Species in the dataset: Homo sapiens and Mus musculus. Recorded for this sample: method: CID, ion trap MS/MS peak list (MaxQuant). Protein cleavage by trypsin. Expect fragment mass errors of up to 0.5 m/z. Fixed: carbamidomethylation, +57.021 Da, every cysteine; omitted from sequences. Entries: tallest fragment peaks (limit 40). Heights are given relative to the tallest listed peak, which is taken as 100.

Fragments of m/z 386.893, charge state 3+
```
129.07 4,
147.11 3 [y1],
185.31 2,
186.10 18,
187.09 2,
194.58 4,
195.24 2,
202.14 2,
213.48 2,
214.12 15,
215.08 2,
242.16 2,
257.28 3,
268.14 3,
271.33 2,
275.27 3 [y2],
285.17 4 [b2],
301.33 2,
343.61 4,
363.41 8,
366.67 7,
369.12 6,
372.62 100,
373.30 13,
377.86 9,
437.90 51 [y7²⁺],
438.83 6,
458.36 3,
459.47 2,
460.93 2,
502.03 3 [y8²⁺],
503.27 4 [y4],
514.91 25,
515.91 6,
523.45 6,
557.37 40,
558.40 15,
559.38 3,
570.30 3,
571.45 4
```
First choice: (+43.01)-LKAWNDIKK - 45% / LK(+43.01)AWNDIKK - 45% / something unlisted - 10%
The site of the modification is ambiguous.